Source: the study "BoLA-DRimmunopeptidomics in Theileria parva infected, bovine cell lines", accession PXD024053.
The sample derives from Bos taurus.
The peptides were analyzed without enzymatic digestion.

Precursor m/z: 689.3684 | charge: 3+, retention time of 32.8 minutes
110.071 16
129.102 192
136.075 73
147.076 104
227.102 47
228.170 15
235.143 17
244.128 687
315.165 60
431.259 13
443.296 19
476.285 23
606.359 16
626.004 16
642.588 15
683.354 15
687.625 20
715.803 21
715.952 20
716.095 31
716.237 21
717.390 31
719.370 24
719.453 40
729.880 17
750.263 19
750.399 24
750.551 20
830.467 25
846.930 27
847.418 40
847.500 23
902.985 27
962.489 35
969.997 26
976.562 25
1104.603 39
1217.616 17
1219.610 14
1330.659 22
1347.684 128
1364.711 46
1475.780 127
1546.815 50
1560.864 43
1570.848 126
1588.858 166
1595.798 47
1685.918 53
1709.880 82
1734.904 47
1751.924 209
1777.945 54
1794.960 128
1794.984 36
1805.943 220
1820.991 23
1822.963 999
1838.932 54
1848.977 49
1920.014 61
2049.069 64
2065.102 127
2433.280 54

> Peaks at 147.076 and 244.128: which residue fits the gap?
The spacing of 97.052 matches proline (P), whose residue mass is 97.053.

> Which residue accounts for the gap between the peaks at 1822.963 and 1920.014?
That is a gap of 97.051, so it matches proline (P) (residue mass 97.053).

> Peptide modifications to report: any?
No, nothing to report.

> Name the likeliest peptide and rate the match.
KVSKYIQEQNEKIYAPQ - 0.99

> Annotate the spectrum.
1822.963 = b(15) | 244.128 = y(2) | 1805.943 = b(15)-NH3 | 1751.924 = b(14) | 1588.858 = b(13) | 1794.960 = a(15) | 1347.684 = b(11) | 1475.780 = b(12) | 1570.848 = b(13)-H2O | 147.076 = y(1) | 136.075 = imm Y | 1920.014 = b(16) | 315.165 = y(3) | 1838.932 = y(15) | 227.102 = y(2)-NH3 | 1734.904 = b(14)-NH3 | 1560.864 = a(13) | 1104.603 = b(9) | 962.489 = y(8) | 902.985 = b(15)-H2O²⁺ | 830.467 = b(7)-NH3 | 476.285 = KIYA internal | 847.500 = b(7) | 1330.659 = b(11)-NH3 | 443.296 = b(4) | 729.880 = b(12)-NH3²⁺ | 606.359 = b(5) | 228.170 = b(2)

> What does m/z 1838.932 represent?
The ion observed at m/z 1838.932 is y(15). It represents the last 15 residues (SKYIQEQNEKIYAPQ), charge 1+.

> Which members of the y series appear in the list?
y1, y2, y3, y8 and y15.

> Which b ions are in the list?
b2, b4, b5, b7, b9, b11, b12, b13, b14, b15 and b16.

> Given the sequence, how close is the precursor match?
Using the theoretical m/z of 689.3687, one obtains an error of -0.5 ppm.